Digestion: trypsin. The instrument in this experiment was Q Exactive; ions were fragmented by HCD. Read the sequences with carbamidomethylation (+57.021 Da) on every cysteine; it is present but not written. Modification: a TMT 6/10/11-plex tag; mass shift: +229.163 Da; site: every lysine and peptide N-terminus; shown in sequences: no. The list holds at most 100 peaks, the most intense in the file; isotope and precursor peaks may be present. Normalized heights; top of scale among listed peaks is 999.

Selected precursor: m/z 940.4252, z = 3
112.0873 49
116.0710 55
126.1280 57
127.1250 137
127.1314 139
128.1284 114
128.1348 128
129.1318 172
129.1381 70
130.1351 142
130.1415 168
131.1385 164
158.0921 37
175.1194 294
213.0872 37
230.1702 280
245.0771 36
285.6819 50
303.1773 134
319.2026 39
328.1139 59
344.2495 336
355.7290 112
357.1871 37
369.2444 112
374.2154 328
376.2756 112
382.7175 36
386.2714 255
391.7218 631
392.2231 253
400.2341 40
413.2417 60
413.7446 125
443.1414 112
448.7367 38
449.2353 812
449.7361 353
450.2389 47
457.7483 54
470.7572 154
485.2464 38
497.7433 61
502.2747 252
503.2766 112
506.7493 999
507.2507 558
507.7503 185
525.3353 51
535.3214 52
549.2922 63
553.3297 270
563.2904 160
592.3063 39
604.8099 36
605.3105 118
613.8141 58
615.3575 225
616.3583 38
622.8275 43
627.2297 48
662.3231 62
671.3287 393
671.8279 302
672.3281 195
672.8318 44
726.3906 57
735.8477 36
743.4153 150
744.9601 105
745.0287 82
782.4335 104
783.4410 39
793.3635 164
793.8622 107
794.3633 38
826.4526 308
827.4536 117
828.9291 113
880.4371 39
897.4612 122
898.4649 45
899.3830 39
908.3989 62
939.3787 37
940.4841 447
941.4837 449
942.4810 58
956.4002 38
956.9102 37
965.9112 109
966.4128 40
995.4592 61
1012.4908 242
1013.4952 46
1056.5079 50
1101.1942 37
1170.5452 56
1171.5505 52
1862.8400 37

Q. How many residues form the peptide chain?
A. Peptide length = 22 residues.

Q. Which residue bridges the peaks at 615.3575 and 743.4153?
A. Taking the difference yields 128.0578, in agreement with glutamine (Q), residue mass 128.0586.

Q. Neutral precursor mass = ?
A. The calculation (m/z − 1.00728) × 3 returns 2818.254 Da.

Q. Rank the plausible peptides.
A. RPSPDDDLTDEDNDDM(ox)QLQAQR (99%)

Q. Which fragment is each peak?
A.
112.09 → R-NH3 immonium
126.13 → reporter
127.13 → reporter
127.13 → reporter
128.13 → reporter
128.13 → reporter
129.13 → reporter
129.14 → reporter
130.14 → reporter
130.14 → reporter
131.14 → reporter
158.09 → y1-NH3
175.12 → y1
213.09 → internal-PD
230.17 → cleaved tag
245.08 → internal-DE
285.68 → b3²⁺
303.18 → y2
328.11 → internal-PDD
357.19 → y3-NH3
374.22 → y3
382.72 → b5-H2O²⁺
386.27 → b1
391.72 → b5²⁺
392.22 → b5²⁺+i
443.14 → internal-PDDD
449.24 → b6²⁺
449.74 → b6²⁺+i
450.24 → b6²⁺+2i
485.25 → y4-NH3
497.74 → b7-H2O²⁺
502.27 → y4
503.28 → y4+i
506.75 → b7²⁺
507.25 → b7²⁺+i
507.75 → b7²⁺+2i
553.33 → b3-NH3
563.29 → b8²⁺
604.81 → b9-H2O²⁺
613.81 → b9²⁺
615.36 → y5
616.36 → y5+i
627.23 → internal-PSPDDD
662.32 → b10-H2O²⁺
671.33 → b10²⁺
671.83 → b10²⁺+i
672.33 → b10²⁺+2i
672.83 → b10²⁺+3i
726.39 → y6-NH3
735.85 → b11²⁺
743.42 → y6
782.43 → b5
783.44 → b5+i
793.36 → b12²⁺
793.86 → b12²⁺+i
794.36 → b12²⁺+2i
826.45 → y7-CH4SO
827.45 → y7-CH4SO+i
880.44 → b6-NH3
897.46 → b6
898.46 → b6+i
899.38 → b14-NH3²⁺
941.48 → y8-CH4SO
942.48 → y8-CH4SO+i
956.40 → b15-H2O²⁺
956.91 → b15-H2O²⁺+i
995.46 → b7-NH3
1012.49 → b7
1013.50 → b7+i
1056.51 → y9-CH4SO
1170.55 → y10-CH4SO
1171.55 → y10-CH4SO+i

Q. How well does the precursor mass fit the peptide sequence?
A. The error is +0.8 ppm relative to the theoretical m/z of 940.4244.

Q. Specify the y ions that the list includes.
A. y1, y2, y3, y4, y5 and y6.

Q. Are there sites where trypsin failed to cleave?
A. None were missed.

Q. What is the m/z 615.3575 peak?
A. That peak, m/z 615.3575, is y5: the last 5 residues (LQAQR), charge 1+.